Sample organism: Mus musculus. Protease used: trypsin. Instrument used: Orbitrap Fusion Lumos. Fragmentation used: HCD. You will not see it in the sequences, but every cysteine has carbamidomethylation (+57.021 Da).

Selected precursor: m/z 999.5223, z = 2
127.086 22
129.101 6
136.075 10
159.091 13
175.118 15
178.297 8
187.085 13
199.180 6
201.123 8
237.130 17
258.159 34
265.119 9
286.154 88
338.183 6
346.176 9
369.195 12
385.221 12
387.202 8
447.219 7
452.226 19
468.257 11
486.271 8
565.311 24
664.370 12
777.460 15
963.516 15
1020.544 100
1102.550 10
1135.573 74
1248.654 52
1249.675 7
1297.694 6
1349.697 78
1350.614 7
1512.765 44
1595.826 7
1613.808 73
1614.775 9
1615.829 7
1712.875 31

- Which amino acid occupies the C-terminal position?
  Arginine, i.e. R.

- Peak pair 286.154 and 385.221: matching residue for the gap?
  The step is 99.067; valine (V) has residue mass 99.068 and matches it.

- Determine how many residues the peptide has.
  Residue count: 17.

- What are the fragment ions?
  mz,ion
175.118,y1
338.183,y2
452.226,y3
565.311,y4
664.370,y5
777.460,y6
963.516,y8
1020.544,y9
1135.573,y10
1248.654,y11
1349.697,y12
1512.765,y13
1613.808,y14
1712.875,y15
286.154,b2
385.221,b3
486.271,b4
1595.826,y14-H2O
468.257,b4-H2O
258.159,a2
201.123,int. VT
265.119,int. TY
387.202,int. WVT
136.075,Imm-Y
159.091,Imm-W

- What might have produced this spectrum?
  VWVTYTLDGGELVINYR (confident, 99%)

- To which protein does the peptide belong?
  Galactose mutarotase (Galm, Q8K157), residues 146 to 162.

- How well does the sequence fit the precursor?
  Theory gives m/z 999.5202; the error is then +2.1 ppm.

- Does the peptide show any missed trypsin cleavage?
  No, none.